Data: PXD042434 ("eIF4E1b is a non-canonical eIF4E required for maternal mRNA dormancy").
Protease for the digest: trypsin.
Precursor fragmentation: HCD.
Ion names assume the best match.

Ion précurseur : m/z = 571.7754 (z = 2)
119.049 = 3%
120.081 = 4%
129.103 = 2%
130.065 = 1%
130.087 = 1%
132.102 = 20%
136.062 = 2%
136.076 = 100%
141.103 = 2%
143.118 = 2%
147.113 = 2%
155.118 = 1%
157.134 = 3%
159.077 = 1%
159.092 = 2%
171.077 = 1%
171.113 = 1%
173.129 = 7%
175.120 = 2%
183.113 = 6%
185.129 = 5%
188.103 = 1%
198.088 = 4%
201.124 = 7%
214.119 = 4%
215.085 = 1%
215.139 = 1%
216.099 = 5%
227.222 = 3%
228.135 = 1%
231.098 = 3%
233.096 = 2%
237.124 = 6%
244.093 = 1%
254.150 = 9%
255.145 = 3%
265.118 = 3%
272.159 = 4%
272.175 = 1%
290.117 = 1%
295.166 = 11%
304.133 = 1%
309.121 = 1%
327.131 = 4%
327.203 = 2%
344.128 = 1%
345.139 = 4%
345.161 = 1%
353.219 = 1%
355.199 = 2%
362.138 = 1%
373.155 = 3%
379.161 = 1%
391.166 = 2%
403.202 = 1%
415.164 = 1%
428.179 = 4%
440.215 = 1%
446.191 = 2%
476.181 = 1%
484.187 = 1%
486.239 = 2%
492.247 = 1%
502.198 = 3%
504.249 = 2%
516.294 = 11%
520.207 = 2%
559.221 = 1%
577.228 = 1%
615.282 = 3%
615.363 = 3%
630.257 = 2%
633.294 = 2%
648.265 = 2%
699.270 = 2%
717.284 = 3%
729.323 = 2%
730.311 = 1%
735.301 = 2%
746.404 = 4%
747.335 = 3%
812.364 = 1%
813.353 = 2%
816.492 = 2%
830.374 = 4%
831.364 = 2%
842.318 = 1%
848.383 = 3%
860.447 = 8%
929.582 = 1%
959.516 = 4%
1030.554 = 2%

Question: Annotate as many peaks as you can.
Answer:
m/z 132.102: y1 +L
m/z 295.166: y2 +Y
m/z 201.124: b2 +LS
m/z 272.159: b3 +A
m/z 403.202: b4 +M
m/z 504.249: b5 +T
m/z 633.294: b6 +E
m/z 747.335: b7 +N
m/z 848.383: b8 +T
m/z 492.247: y4-H2O
m/z 183.113: b2-H2O
m/z 254.150: b3-H2O
m/z 486.239: b5-H2O
m/z 615.282: b6-H2O
m/z 729.323: b7-H2O
m/z 730.311: b7-NH3
m/z 830.374: b8-H2O
m/z 831.364: b8-NH3
m/z 173.129: a2
m/z 159.077: int SA
m/z 188.103: int NT-CO
m/z 198.088: int NT-H2O
m/z 215.085: int MT-H2O
m/z 216.099: int NT
m/z 231.098: int TE
m/z 233.096: int MT
m/z 237.124: int TY-CO
m/z 244.093: int EN
m/z 265.118: int TY
m/z 290.117: int SAM
m/z 304.133: int AMT
m/z 327.131: int TEN-H2O
m/z 344.128: int MTE-H2O
m/z 345.139: int TEN
m/z 362.138: int MTE
m/z 379.161: int NTY
m/z 391.166: int SAMT
m/z 446.191: int TENT
m/z 476.181: int MTEN
m/z 136.076: imm. Y

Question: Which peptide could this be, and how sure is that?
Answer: LSAMTENTYL (99%)